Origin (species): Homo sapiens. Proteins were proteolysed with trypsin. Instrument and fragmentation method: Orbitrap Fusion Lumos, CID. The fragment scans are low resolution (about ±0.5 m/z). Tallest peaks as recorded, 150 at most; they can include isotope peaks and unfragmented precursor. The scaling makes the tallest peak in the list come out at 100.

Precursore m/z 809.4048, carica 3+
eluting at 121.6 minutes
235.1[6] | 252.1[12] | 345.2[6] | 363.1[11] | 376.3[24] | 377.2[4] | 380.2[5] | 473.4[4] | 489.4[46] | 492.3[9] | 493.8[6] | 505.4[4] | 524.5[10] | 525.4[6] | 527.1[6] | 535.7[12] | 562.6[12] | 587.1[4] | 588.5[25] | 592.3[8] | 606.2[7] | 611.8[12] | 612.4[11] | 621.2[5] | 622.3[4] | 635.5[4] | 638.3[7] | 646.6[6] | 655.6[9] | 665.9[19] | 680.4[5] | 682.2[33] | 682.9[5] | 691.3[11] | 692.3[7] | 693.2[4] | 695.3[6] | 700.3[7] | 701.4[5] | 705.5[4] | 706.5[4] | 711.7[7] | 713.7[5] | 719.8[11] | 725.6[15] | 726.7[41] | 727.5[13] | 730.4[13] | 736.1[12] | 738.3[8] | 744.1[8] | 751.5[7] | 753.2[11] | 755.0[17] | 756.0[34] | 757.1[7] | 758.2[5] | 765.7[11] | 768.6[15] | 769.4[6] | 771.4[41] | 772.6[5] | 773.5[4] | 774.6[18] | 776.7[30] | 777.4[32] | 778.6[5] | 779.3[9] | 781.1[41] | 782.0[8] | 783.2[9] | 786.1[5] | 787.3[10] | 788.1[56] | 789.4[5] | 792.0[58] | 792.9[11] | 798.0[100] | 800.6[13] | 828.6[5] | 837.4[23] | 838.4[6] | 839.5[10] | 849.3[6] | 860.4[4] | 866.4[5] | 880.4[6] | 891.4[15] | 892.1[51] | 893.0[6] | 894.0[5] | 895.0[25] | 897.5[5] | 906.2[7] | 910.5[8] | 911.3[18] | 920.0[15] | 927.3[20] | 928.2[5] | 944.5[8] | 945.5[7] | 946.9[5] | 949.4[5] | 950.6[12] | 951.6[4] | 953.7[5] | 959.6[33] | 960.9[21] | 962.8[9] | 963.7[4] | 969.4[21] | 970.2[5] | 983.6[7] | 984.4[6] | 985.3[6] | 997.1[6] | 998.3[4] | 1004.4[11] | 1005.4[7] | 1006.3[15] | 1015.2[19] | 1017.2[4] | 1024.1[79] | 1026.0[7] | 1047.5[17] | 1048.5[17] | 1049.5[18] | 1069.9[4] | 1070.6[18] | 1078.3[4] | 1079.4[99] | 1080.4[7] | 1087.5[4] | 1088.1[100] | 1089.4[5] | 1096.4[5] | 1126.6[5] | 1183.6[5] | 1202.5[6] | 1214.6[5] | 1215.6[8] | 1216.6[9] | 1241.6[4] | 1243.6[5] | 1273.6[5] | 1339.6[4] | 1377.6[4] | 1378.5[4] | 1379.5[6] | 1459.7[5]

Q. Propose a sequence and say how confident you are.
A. NHQEEDLTEFLC[+57.0215]ANHVLK[+229.1629] (near certain)

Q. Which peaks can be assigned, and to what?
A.
m/z 252.1: b2
m/z 363.1: b3-NH3 or y4++
m/z 376.3: y1
m/z 380.2: b3
m/z 489.4: y2
m/z 492.3: b4-NH3
m/z 588.5: y3
m/z 592.3: y8++
m/z 638.3: b5
m/z 665.9: y9++
m/z 725.6: y4
m/z 730.4: y10++
m/z 753.2: b6
m/z 771.4: y17+++
m/z 781.1: y11++
m/z 837.4: y12++
m/z 839.5: y5
m/z 866.4: b7
m/z 895.0: y13++
m/z 910.5: y6
m/z 920.0: b15++
m/z 959.6: y14++
m/z 969.4: b16++
m/z 1015.2: y15-H2O++
m/z 1024.1: y15++
m/z 1070.6: y7
m/z 1088.1: y16++
m/z 1096.4: b9
m/z 1183.6: y8
m/z 1243.6: b10
m/z 1459.7: y10